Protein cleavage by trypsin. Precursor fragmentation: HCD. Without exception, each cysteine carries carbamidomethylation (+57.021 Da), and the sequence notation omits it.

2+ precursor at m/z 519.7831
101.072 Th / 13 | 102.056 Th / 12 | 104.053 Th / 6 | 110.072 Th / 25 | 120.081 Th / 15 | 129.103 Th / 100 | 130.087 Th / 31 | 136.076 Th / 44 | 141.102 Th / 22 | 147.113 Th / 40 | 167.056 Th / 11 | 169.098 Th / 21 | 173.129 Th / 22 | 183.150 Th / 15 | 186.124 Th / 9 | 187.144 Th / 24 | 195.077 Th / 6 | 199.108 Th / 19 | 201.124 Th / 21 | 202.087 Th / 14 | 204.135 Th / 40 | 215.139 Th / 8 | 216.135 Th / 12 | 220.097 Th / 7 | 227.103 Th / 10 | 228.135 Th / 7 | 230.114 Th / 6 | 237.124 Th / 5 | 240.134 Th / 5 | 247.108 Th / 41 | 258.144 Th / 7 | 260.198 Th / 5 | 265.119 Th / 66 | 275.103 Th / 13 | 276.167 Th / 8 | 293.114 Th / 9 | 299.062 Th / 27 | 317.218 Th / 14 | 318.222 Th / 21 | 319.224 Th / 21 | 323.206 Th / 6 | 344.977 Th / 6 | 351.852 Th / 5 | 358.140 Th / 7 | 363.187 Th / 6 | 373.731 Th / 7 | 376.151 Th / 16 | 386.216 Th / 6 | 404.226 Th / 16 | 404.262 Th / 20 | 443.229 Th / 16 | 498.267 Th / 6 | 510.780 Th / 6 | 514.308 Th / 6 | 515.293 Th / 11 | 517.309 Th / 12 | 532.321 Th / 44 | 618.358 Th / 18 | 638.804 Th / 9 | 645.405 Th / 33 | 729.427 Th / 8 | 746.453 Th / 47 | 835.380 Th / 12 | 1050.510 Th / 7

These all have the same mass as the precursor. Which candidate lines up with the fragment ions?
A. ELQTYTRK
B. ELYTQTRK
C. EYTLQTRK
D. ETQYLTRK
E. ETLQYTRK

C

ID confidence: high, 99%
Peak annotations: 129.103 (y1-H2O) | 265.119 (a2) | 746.453 (y6) | 532.321 (y4) | 136.076 (imm(Y)) | 147.113 (y1) | 645.405 (y5) | 130.087 (y1-NH3) | 404.262 (y3) | 376.151 (b3-H2O) | 275.103 (b2-H2O) | 101.072 (imm(Q)) | 102.056 (a1) | 515.293 (y4-NH3) | 293.114 (b2) | 729.427 (y6-NH3) | 373.731 (y6^2+) | 323.206 (y5^2+) | 514.308 (y4-H2O) | 386.216 (internal QTR) | 510.780 (prec-H2O^2+)